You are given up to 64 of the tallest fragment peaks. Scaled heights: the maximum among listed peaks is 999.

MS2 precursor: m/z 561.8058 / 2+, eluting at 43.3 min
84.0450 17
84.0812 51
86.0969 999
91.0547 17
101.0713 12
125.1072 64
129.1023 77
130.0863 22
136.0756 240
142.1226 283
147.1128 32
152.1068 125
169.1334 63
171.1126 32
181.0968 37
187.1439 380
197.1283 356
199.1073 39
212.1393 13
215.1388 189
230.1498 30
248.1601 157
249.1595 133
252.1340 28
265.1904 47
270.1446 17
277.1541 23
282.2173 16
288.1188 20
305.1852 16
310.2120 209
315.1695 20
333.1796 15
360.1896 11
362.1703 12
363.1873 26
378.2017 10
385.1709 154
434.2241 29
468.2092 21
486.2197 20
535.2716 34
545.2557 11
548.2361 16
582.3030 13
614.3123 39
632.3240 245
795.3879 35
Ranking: {"LTLYPTADTK": 0.99}
Molecular formula: C51H83N11O17
Precursor error: +0.2 ppm
Share of listed intensity explained: 83%
Bond coverage: 8 of 9
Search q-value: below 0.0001
Neutral mass: 1121.597 Da
Annotation:
84.0450 17 ?
84.0812 51 imm(K-NH3)
86.0969 999 imm(L/I)
91.0547 17 ?
101.0713 12 ?
125.1072 64 ?
129.1023 77 y1-H2O
130.0863 22 y1-NH3
136.0756 240 imm(Y)
142.1226 283 ?
147.1128 32 y1
152.1068 125 ?
169.1334 63 ?
171.1126 32 int(PT-CO)
181.0968 37 int(PT-H2O)
187.1439 380 a2
197.1283 356 b2-H2O
199.1073 39 int(PT)
212.1393 13 ?
215.1388 189 b2
230.1498 30 y2-H2O
248.1601 157 y2
249.1595 133 int(LY-CO)
252.1340 28 int(PTA-H2O)
265.1904 47 ?
270.1446 17 int(PTA)
277.1541 23 int(LY)
282.2173 16 ?
288.1188 20 int(TAD)
305.1852 16 ?
310.2120 209 b3-H2O
315.1695 20 ?
333.1796 15 ?
360.1896 11 int(TLY-H2O)
362.1703 12 int(YPT)
363.1873 26 y3
378.2017 10 int(TLY)
385.1709 154 int(PTAD)
434.2241 29 y4
468.2092 21 ?
486.2197 20 int(PTADT)
535.2716 34 y5
545.2557 11 ?
548.2361 16 ?
582.3030 13 ?
614.3123 39 y6-H2O
632.3240 245 y6
795.3879 35 y7

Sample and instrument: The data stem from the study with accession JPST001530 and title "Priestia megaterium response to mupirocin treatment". The sample was taken from Priestia megaterium NBRC 15308 = ATCC 14581. Proteomic analysis of Priestia megaterium cells on a Q Exactive mass spectrometer. Experimental condition: strain: NBRC 15308 (ATCC 14581). The sample was digested using trypsin. The data come from Q Exactive.